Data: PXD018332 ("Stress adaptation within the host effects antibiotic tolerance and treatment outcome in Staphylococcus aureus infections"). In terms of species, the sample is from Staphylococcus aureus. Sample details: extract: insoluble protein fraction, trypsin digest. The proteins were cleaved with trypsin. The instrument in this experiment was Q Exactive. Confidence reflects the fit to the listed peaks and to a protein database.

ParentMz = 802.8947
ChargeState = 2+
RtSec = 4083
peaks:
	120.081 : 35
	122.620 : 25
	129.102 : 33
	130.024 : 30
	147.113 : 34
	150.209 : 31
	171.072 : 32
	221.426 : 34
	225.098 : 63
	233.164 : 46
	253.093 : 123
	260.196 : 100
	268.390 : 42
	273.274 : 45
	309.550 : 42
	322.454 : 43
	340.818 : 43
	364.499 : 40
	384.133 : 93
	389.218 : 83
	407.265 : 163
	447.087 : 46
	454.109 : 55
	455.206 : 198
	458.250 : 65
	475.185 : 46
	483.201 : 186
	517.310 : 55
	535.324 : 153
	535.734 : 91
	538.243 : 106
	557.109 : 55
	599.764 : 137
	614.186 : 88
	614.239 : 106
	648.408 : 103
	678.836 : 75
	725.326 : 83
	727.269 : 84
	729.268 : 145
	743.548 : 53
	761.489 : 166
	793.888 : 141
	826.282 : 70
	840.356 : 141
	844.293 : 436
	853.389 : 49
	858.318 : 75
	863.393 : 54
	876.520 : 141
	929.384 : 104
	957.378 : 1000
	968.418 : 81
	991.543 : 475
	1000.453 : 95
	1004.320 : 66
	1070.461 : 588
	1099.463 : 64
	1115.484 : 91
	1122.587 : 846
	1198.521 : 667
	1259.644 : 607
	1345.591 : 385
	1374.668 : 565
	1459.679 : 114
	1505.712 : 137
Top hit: VMDHMDDIIQFIK
Confidence: 99%
Mods: none; Theoretical neutral mass: 1603.7738 Da; Bond coverage: 12 of 12; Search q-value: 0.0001; From protein: Cysteine--tRNA ligase (cysS, Q932G0); Taxon: Staphylococcus aureus
Peak labels: F immonium = 120.081 | y1-18 = 129.102 | y1 = 147.113 | internal DH-28 = 225.098 | internal DH = 253.093 | y2 = 260.196 | internal MDH = 384.133 | internal IQF = 389.218 | y3 = 407.265 | a4 = 455.206 | internal MDDI = 475.185 | b4 = 483.201 | y4-18 = 517.310 | y4 = 535.324 | b9(2+) = 535.734 | b10(2+) = 599.764 | b5 = 614.239 | y5 = 648.408 | y11-18(2+) = 678.836 | b6 = 729.268 | y6 = 761.489 | precursor-18(2+) = 793.888 | b7-18 = 826.282 | b7 = 844.293 | y7 = 876.520 | a8 = 929.384 | b8 = 957.378 | y8 = 991.543 | b9 = 1070.461 | y9 = 1122.587 | b10 = 1198.521 | y10 = 1259.644 | b11 = 1345.591 | y11 = 1374.668 | y12 = 1505.712